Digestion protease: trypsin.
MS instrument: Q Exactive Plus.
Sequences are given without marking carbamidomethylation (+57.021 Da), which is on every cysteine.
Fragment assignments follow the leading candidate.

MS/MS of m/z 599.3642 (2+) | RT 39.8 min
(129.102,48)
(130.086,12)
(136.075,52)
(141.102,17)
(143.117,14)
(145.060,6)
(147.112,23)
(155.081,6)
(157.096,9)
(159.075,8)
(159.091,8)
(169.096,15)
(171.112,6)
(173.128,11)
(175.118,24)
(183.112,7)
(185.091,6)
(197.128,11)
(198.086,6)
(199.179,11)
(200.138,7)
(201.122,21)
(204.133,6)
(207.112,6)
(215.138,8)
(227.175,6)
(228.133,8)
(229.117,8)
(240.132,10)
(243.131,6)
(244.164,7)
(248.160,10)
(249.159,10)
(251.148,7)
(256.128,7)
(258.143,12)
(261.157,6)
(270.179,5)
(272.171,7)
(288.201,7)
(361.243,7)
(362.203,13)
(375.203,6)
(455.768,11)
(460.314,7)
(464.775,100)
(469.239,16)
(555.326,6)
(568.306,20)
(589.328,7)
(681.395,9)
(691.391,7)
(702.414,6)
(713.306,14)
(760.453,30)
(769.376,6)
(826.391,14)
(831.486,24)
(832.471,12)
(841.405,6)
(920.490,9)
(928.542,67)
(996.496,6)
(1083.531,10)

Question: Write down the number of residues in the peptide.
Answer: Its length is 12 residues.

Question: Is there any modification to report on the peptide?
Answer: Nope.

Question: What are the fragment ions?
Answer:
147.11  y1
248.16  y2
361.24  y3
460.31  y4
760.45  y7
831.49  y8
928.54  y9
464.78  y9 2+
157.10  b2
270.18  b3
130.09  y1-NH3
455.77  y9-H2O 2+
129.10  a2
141.10  PA-CO internal
143.12  GI-CO internal
159.08  AS internal
169.10  PA internal
171.11  GI internal
197.13  IT-H2O internal
215.14  IT internal
256.13  PAS internal
469.24  PASNV internal
568.31  PASNVV internal

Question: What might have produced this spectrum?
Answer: VGIPASNVVITK
Confidence in the match: 99%

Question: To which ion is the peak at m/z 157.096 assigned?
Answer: It is b2 at m/z 157.096: the first 2 residues (VG), charge 1+.

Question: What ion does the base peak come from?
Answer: Ion: y9 2+. m/z: 464.775. Corresponds to the last 9 residues (PASNVVITK), charge 2+.

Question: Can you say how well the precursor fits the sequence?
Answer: We calculate m/z 599.3637, so the error is +0.8 ppm.

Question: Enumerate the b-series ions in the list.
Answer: b2 and b3.